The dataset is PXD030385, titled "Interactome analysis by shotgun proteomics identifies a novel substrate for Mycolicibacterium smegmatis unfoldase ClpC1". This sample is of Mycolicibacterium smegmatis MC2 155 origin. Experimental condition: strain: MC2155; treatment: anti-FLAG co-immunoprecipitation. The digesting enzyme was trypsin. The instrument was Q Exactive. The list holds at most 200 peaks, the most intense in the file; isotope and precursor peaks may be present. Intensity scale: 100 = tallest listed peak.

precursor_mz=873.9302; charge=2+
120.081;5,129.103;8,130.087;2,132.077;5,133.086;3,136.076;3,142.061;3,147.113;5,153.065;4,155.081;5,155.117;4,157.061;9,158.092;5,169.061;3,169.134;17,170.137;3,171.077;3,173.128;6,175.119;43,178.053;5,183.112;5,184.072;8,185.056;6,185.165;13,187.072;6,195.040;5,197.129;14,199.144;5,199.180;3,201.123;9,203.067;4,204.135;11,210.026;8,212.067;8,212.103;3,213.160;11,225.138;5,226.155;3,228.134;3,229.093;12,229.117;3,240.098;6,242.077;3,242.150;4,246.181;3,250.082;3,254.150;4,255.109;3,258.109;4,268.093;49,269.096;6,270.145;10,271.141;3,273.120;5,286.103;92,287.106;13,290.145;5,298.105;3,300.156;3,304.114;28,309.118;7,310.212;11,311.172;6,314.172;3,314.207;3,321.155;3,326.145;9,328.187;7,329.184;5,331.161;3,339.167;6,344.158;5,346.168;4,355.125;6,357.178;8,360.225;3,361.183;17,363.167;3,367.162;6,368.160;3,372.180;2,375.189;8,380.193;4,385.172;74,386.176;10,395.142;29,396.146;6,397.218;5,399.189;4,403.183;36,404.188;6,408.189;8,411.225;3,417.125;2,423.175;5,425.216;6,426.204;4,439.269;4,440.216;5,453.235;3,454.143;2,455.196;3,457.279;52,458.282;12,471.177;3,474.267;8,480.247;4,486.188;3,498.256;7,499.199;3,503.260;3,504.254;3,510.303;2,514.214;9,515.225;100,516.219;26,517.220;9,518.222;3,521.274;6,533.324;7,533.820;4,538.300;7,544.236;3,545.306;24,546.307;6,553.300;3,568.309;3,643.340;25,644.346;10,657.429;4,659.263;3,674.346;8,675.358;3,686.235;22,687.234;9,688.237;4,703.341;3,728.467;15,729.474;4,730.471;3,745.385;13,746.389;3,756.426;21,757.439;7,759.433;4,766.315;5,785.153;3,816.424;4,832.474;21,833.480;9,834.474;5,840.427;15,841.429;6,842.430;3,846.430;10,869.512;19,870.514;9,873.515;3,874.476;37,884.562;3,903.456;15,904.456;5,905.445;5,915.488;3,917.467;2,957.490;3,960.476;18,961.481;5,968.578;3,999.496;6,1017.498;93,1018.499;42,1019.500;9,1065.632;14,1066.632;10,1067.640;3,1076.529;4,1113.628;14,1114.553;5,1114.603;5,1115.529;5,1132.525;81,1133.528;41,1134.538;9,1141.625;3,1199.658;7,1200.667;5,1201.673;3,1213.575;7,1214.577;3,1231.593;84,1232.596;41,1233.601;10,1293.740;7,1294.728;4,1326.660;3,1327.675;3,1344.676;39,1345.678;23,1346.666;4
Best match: DSTVIVDGGGTAEAIADR
Confidence in the match: confident
Calculated mass: 1745.8432 Da | Precursor mass error: +1.5 ppm | Intensity explained: 48% | Backbone bonds with an ion: 17 of 17 | Source protein: Chaperonin GroEL 1 (groEL1, A0QSS4) | Neutral mass: 1745.846 Da | Order taken from the database: none
Peak assignments: y1-NH3 = 158.092 | internal TV-CO = 173.128 | y1 = 175.119 | internal TV-H2O = 183.112 | b2-H2O = 185.056 | internal VI-CO = 185.165 | internal AD = 187.072 | internal TV = 201.123 | b2 = 203.067 | internal VI = 213.160 | y2-NH3 = 273.120 | b3-H2O = 286.103 | b3-H2O+i = 287.106 | y2 = 290.145 | internal IAD = 300.156 | b3 = 304.114 | internal EAI = 314.172 | internal TVI = 314.207 | internal IVD = 328.187 | y3-NH3 = 344.158 | y3 = 361.183 | a4 = 375.189 | b4-H2O = 385.172 | b4-H2O+i = 386.176 | b4 = 403.183 | b4+i = 404.188 | y4 = 474.267 | b5-H2O = 498.256 | y5 = 545.306 | y5+i = 546.307 | y6 = 674.346 | y7 = 745.385 | y7+i = 746.389 | y17(2+) = 816.424 | y8 = 846.430 | y9 = 903.456 | y9+i = 904.456 | y10 = 960.476 | y10+i = 961.481 | y11-H2O = 999.496 | y11 = 1017.498 | y11+i = 1018.499 | y11+2i = 1019.500 | y12 = 1132.525 | y12+i = 1133.528 | y12+2i = 1134.538 | y13-H2O = 1213.575 | y13-H2O+i = 1214.577 | y13 = 1231.593 | y13+i = 1232.596 | y13+2i = 1233.601 | y14-H2O = 1326.660 | y14 = 1344.676 | y14+i = 1345.678